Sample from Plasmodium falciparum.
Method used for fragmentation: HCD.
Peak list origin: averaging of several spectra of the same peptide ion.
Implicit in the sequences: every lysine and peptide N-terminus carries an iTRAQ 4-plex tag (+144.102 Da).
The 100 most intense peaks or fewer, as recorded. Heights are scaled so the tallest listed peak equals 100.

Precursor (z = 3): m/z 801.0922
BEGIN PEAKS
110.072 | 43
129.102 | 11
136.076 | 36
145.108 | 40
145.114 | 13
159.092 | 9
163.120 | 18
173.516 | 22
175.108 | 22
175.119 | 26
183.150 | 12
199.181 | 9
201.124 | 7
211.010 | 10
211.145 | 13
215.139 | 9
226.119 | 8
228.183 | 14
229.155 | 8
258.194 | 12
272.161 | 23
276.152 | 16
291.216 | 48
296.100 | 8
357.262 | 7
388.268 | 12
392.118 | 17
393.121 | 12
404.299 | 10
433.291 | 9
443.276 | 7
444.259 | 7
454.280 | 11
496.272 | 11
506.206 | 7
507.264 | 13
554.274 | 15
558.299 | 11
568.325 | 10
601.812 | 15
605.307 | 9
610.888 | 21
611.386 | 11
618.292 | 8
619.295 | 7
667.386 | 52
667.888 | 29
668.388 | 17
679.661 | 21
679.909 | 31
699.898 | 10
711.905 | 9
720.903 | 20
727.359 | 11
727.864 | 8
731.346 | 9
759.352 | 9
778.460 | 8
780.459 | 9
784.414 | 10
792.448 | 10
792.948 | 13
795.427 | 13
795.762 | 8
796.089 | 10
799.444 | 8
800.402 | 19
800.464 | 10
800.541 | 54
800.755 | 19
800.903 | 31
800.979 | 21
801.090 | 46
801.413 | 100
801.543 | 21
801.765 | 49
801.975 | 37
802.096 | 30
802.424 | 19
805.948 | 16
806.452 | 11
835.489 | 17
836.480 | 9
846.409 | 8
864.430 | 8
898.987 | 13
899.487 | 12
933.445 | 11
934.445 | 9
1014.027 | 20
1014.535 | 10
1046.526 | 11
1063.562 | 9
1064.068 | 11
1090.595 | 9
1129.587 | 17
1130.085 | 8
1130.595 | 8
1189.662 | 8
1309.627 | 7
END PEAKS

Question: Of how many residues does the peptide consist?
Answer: The peptide is 17 residues long.

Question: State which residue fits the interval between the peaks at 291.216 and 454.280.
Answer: Measured gap 163.064 versus residue mass 163.063: a match to tyrosine (Y).

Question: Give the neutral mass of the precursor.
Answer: That works out to 2400.255 Da: (m/z − 1.00728) × 3.

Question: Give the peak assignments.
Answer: 136.076 Imm-Y | 145.108 cleaved tag | 159.092 Imm-W | 276.152 b1 | 291.216 y1 | 454.280 y2 | 568.325 y3 | 605.307 b4 | 610.888 y8^2 | 611.386 y8^2+i | 711.905 y10^2 | 727.359 b10^2 | 727.864 b10^2+i | 778.460 y5 | 795.427 parent-NH3^3 | 795.762 parent-NH3^3+i | 796.089 parent-NH3^3+2i | 801.090 parent^3 | 801.413 parent^3+i | 805.948 y12^2 | 806.452 y12^2+i | 835.489 y6 | 836.480 y6+i | 898.987 y13^2 | 899.487 y13^2+i | 1014.027 y15^2 | 1014.535 y15^2+i | 1063.562 y16^2 | 1064.068 y16^2+i

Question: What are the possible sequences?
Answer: MVTEWGMSDKLGPLNYK [99%]

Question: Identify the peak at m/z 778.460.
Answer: The annotation at m/z 778.460 is y5, which stands for the last 5 residues (PLNYK), charge 1+.